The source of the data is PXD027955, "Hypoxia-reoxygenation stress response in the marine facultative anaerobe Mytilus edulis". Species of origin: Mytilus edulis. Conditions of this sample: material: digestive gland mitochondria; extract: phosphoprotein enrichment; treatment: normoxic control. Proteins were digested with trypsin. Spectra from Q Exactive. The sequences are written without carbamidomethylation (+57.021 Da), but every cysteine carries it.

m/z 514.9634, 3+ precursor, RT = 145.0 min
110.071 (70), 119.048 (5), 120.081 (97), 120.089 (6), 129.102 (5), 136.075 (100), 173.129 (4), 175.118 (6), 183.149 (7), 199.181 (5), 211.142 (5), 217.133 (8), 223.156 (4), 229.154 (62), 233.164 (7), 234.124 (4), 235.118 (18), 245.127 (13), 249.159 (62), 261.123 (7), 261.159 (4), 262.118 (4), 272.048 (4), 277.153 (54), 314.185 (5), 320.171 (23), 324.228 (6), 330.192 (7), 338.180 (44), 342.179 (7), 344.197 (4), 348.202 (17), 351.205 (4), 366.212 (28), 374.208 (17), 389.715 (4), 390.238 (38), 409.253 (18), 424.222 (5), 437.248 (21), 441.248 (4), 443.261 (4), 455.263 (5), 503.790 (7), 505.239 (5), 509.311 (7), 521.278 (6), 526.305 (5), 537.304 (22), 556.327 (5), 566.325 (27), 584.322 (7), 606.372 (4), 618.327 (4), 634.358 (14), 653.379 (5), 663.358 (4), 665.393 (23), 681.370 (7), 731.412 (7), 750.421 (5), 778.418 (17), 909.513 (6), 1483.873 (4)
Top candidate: YIIFPPFVSIHPL
Confidence: 0.99
Lower-ranked matches: none in contention
Mods: none; Chemical formula: C80H115N15O16; Error: +2.4 ppm; Explained intensity: 80%; Bond coverage: 9 of 12; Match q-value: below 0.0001
Annotation:
Imm-H	110.071
Imm-F	120.081
Imm-Y	136.075
y2-H2O	211.142
FP-CO internal	217.133
y2	229.154
IF-CO internal	233.164
HP internal	235.118
FP internal	245.127
a2	249.159
IF internal	261.159
b2	277.153
SIH-H2O internal	320.171
SIH internal	338.180
FPP internal	342.179
PFV internal	344.197
y3-H2O	348.202
y3	366.212
b3	390.238
VSIH internal	437.248
PPFV internal	441.248
y8^2	455.263
y9^2	503.790
a4	509.311
b4	537.304
y5	566.325
b5	634.358
y6	665.393
PFVSIH internal	681.370
b6	731.412
y8	909.513